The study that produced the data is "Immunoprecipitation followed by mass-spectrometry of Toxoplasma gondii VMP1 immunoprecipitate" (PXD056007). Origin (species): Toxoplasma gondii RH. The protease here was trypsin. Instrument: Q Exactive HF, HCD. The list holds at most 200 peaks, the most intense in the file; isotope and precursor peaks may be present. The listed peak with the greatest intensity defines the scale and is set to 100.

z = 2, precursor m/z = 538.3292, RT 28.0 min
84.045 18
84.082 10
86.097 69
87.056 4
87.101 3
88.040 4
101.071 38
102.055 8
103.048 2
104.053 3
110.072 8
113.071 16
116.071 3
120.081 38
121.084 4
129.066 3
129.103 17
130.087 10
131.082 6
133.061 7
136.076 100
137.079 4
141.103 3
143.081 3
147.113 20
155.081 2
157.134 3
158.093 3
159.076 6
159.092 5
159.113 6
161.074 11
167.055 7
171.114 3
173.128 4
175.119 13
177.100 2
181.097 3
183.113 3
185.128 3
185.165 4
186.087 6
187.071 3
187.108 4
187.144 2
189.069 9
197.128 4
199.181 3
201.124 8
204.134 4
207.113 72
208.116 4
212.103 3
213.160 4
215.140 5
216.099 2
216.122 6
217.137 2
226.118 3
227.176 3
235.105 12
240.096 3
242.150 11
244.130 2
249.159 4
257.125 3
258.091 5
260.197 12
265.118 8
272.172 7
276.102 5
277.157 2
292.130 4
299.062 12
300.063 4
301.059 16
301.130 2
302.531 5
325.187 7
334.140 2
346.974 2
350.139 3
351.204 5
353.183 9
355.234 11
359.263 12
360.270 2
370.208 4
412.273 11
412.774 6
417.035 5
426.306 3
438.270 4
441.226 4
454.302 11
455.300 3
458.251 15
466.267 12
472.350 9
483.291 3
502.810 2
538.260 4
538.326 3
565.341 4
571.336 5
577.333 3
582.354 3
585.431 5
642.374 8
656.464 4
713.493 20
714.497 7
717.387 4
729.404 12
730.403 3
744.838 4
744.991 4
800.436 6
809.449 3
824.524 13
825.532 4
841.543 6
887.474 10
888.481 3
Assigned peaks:
* 84.045 = imm(Q-17)
* 84.082 = imm(K-17)
* 86.097 = imm(L/I)
* 87.101 = imm(L/I) 13C
* 101.071 = imm(Q)
* 129.103 = y1-18
* 130.087 = y1-17
* 136.076 = imm(Y)
* 137.079 = imm(Y) 13C
* 147.113 = y1
* 207.113 = a2
* 208.116 = a2 13C
* 235.105 = b2
* 242.150 = internal GAL
* 257.125 = internal QGA
* 260.197 = y2
* 355.234 = internal GALL
* 359.263 = y3
* 360.270 = y3 13C
* 370.208 = internal QGAL
* 472.350 = y4
* 502.810 = y9(2+)
* 538.326 = prec(2+)
* 585.431 = y5
* 656.464 = y6
* 713.493 = y7
* 714.497 = y7 13C
* 717.387 = b7
* 824.524 = y8-17
* 825.532 = y8-17 13C
* 841.543 = y8
Ranked matches:
1. AYQGALLVIK [near certain, 99%]
Mods: none
Theoretical neutral mass: 1074.6437 Da
Precursor error: +0.1 ppm
Backbone bonds with an ion: 9 of 9
Order taken from the database: none